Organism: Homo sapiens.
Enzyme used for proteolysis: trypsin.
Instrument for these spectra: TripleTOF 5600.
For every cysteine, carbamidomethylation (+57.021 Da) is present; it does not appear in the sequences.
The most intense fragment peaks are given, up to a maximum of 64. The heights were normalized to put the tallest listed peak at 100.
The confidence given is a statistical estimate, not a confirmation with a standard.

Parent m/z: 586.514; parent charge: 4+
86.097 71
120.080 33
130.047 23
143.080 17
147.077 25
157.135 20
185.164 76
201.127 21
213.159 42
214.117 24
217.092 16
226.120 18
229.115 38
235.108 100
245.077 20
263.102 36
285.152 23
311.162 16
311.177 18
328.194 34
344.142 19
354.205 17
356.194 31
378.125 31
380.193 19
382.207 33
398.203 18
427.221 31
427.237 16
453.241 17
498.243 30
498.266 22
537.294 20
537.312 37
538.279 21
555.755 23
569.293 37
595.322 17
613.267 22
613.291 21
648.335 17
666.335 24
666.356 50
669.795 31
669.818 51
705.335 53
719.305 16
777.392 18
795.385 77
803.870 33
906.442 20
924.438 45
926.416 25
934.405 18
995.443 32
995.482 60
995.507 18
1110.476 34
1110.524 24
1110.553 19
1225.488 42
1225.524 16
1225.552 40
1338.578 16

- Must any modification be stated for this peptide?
  No modification to report.

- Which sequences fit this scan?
  VIDFDENTALDDAEEESFRK (prob. 99%)

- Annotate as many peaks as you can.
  [(537.312, "y4"), (666.356, "y5"), (795.385, "y6"), (398.203, "y6^2"), (924.438, "y7"), (995.482, "y8"), (498.243, "y8^2"), (1110.524, "y9"), (555.755, "y9^2"), (1225.524, "y10"), (613.267, "y10^2"), (669.818, "y11^2"), (705.335, "y12^2"), (213.159, "b2"), (934.405, "b8"), (648.335, "y5-18"), (777.392, "y6-18"), (906.442, "y7-18"), (803.870, "y14-18^2"), (185.164, "a2"), (235.108, "int(SF)"), (245.077, "int(DE)"), (263.102, "int(DF)"), (344.142, "int(LDD)"), (86.097, "imm L/I"), (120.080, "imm F")]

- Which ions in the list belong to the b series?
  b2 and b8.